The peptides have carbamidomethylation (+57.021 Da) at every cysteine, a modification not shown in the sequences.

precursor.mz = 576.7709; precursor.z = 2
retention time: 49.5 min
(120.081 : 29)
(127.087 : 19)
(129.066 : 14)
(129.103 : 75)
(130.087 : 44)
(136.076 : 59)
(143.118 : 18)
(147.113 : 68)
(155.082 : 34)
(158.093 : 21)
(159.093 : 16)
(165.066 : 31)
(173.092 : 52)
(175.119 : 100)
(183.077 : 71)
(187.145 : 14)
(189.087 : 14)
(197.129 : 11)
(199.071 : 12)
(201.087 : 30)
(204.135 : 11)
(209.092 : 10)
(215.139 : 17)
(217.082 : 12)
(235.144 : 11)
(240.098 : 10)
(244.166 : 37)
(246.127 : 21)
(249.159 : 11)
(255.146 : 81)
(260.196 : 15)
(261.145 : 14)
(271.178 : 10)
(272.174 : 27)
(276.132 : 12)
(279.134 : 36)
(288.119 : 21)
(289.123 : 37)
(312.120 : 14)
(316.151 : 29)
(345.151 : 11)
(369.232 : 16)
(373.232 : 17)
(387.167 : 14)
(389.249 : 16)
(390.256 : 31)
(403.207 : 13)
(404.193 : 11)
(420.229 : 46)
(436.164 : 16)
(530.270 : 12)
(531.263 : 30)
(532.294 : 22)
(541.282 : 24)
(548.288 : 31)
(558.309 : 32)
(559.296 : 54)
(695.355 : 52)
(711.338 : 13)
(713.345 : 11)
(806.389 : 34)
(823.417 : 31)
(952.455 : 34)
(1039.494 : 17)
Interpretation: [+42.0106]-ASEQFQCIK
Confidence: strong
Chemical formula: C49H77N13O17S
Error: -0.7 ppm
Explained intensity: 41%
Order taken from the database: none
Fragment assignments: y1 147.113, y2 260.196, y3 420.229, y4 548.288, y5 695.355, y6 823.417, y7 952.455, y8 1039.494, b2 201.087, y1-H2O 129.103, y1-NH3 130.087, y3-NH3 403.207, y4-NH3 531.263, y6-NH3 806.389, b2-H2O 183.077, b3-H2O 312.120, a2 173.092, internal-QFQ 404.193, internal-FQC 436.164, imm. F 120.081

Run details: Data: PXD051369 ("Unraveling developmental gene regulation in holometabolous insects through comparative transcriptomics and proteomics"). Organism of origin: Bombyx mori. Sample conditions: material: whole animal; time: pupa, day 3 post-pupation; stage: pupa. Digestion: trypsin. For these measurements the instrument was Orbitrap Exploris 480 and fragmentation was done by HCD.